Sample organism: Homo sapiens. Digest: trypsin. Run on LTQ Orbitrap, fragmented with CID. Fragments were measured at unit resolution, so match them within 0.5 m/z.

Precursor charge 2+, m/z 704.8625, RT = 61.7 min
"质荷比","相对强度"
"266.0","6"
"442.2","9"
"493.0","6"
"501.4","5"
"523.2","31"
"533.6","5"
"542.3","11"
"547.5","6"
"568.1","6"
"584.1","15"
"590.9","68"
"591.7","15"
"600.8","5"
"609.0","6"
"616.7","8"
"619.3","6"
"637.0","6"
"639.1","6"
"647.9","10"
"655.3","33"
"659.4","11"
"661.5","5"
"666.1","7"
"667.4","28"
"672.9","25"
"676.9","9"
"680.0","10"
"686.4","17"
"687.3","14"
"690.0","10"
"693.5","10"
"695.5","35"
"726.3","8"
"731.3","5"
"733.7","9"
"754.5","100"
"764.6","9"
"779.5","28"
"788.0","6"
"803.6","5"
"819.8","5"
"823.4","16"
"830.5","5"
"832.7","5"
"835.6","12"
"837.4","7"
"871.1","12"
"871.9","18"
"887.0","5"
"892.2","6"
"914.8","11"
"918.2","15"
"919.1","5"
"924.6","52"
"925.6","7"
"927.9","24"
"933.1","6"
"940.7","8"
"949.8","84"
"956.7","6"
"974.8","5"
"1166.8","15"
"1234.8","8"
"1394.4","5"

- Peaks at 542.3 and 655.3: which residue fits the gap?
  The residue mass of leucine or isoleucine (L/I) is 113.1, which matches the gap of 113.0.

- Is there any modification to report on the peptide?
  Yes. Modification(s): oxidation on M9 and oxidation on M11.

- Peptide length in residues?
  Residues: 12.

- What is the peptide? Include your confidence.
  IELEGISVM[+15.9949]VM[+15.9949]R
Confidence in the match: 0.99

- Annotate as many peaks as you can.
  542.3: b5; 584.1: y10 2+; 655.3: b6; 667.4: y5; 695.5: prec-H2O 2+; 754.5: y6; 924.6: y8; 925.6: y8 iso1; 1166.8: y10; 1234.8: b11

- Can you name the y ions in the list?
  y5, y6, y8 and y10.